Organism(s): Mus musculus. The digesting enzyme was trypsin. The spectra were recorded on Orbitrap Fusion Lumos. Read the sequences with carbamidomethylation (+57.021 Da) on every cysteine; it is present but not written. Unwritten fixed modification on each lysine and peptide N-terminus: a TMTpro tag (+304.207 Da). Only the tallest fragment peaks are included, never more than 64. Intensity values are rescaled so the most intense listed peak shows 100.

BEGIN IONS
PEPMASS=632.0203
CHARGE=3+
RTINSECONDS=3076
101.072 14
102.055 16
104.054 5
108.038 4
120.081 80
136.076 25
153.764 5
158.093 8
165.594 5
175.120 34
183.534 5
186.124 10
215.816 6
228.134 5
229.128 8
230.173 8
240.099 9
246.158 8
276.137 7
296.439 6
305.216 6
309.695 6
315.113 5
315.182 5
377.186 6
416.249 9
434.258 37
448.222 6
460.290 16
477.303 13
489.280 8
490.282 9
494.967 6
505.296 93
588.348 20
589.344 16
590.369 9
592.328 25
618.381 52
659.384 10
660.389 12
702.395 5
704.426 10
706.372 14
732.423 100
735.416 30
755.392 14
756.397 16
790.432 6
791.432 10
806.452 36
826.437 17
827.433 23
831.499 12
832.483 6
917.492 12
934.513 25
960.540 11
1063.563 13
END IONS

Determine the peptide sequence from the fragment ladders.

From precursor m/z 632.0203 and charge 3+, the neutral mass comes to 1893.039 Da.

The y ladder begins at 19.018 (water plus a proton) and is read from the C-terminus:
y1 175.120: +156.102 = R
y2 246.158: +71.038 = A
y4 460.290: +214.132 = a gap, perhaps L/I + T
y5 588.348: +128.058 = Q
y6 735.416: +147.068 = F
y7 806.452: +71.036 = A
y8 934.513: +128.061 = Q
y9 1063.563: +129.050 = E
MH+ - last y ion: 830.48 = a gap, left open

b series from the N-terminal end, starting value H+ (1.007):
b1 434.258: +433.251 = E with the terminal +304.21
b2 505.296: +71.038 = A
b3 618.381: +113.085 = L/I
b4 732.423: +114.042 = N
b5 831.499: +99.076 = V
b6 960.540: +129.041 = E

These steps get as far as EALNVEQAFQ[gap 214.132]AR, leaving the gaps open. L = Leu or Ile.

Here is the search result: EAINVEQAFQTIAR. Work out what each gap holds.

214.132 Da is TI, whose residues add up to 214.132.
The whole peptide comes to 1893.028 Da, against 1893.039 measured.

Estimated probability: 99%
Fragment assignments: 732.42 b4; 505.30 b2; 120.08 imm. F; 618.38 b3; 434.26 b1; 806.45 y7; 175.12 y1; 735.42 y6; 934.51 y8; 588.35 y5; 102.06 imm. E; 460.29 y4; 101.07 imm. Q; 477.30 a2; 1063.56 y9; 831.50 b5; 917.49 y8-NH3; 960.54 b6; 704.43 a4; 229.13 y2-NH3; 158.09 y1-NH3; 246.16 y2; 276.14 int. FQ; 305.22 tag ion; 448.22 int. AFQT; 377.19 int. FQT; 228.13 int. IN
Likely co-fragmented peptide: TADYAFEMAVSNIR/3 at m/z 631.33, with 489.28 y4; 592.33 b3; 659.38 y6; 755.39 b4; 790.43 y7